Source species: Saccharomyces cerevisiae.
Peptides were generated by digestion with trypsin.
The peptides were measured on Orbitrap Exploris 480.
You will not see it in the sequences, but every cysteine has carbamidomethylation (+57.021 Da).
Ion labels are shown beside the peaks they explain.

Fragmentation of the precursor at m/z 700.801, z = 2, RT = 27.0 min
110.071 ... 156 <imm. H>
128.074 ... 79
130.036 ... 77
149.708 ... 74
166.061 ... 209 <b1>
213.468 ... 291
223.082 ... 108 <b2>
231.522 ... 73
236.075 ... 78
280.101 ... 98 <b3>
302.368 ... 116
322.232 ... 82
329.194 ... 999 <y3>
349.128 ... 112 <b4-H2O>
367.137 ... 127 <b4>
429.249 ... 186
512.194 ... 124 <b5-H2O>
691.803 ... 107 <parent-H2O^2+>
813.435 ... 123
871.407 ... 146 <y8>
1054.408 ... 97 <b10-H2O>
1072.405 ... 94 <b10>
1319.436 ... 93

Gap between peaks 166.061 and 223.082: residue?
The distance between the peaks is 57.021, which fits the residue mass of glycine (G), 57.021.

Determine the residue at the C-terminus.
The residue is arginine (R).

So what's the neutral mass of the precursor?
The neutral mass is 1399.587 Da, from (m/z − 1.00728) × 2.

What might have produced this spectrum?
[Formyl]-HGGSYGQNQDPGR
Est. probability: 90%

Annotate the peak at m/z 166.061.
For m/z 166.061, the assignment is b1: the first residue (H), charge 1+.

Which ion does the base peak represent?
The peak at m/z 329.194 belongs to y3, i.e. the last 3 residues (PGR), charge 1+.

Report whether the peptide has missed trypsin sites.
No missed sites.